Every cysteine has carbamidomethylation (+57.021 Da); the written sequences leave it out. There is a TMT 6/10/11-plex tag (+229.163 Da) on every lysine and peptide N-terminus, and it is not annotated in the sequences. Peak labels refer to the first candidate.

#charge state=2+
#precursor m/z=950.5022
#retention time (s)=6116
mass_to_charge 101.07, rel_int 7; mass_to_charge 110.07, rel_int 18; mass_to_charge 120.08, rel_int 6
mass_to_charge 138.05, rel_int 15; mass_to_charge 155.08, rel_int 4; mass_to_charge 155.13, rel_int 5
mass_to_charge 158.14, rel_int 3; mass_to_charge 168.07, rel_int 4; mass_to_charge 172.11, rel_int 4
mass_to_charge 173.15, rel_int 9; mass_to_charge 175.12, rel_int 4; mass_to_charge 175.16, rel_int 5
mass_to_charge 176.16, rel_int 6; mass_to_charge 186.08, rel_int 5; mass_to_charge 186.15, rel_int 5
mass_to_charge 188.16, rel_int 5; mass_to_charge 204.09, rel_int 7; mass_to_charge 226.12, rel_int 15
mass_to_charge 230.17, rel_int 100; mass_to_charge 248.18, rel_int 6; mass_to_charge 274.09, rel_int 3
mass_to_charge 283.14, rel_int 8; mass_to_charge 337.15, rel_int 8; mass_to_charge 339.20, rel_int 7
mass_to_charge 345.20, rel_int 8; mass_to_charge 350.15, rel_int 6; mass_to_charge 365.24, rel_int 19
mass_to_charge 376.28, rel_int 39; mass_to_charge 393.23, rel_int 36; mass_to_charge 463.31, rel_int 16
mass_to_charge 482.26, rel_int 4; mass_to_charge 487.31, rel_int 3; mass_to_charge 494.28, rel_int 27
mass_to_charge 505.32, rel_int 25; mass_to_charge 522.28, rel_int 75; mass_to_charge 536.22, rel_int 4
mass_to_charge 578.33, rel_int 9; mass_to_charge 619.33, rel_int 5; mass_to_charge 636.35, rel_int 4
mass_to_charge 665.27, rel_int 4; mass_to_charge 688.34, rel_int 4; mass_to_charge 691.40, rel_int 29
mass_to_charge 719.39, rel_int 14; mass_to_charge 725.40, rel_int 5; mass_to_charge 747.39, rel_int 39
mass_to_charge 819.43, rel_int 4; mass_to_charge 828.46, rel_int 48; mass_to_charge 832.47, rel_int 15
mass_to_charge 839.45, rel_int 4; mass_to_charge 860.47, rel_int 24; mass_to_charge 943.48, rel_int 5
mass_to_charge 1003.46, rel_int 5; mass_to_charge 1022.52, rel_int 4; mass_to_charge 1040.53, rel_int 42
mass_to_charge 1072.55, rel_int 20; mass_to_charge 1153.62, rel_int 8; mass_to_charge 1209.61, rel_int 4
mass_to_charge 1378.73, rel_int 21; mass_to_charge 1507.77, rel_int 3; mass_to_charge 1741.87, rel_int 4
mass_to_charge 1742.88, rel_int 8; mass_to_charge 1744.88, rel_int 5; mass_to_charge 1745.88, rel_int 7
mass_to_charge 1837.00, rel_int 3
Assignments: 376.28 is y1 | 505.32 is y2 | 691.40 is y3 | 828.46 is y4 | 943.48 is y5 | 1040.53 is y6 | 1153.62 is y7 | 1378.73 is y9 | 1507.77 is y10 | 393.23 is b1 | 522.28 is b2 | 619.33 is b3 | 747.39 is b4 | 860.47 is b5 | 1072.55 is b7 | 1209.61 is b8 | 487.31 is y2-H2O | 1022.52 is y6-H2O | 365.24 is a1 | 494.28 is a2 | 719.39 is a4 | 832.47 is a5 | 226.12 is internal PQ | 339.20 is internal PQL | 350.15 is internal PDH | 536.22 is internal PDHW | 665.27 is internal PDHWE | 688.34 is internal PQLPDH | 101.07 is immonium Q | 110.07 is immonium H | 230.17 is intact tag
Top hit: YEPQLPDHWEK
Probability correct: 0.99
Also possible: none close
Mods: only the fixed ones; Calculated monoisotopic mass: 1898.9932 Da; Explained intensity: 77%; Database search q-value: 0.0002; Measured neutral mass: 1898.990 Da; Order taken from the database: none

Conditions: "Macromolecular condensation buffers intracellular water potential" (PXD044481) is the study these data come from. Organism of origin: Mus musculus. Conditions of this sample: material: primary lung fibroblasts; tmt channels: control, hypoosmotic, hyperosmotic, low temperature, high temperature (duplicates) mixed in one run. The protein sample was treated with trypsin for digestion. Fragmentation by HCD; spectra measured on Q Exactive.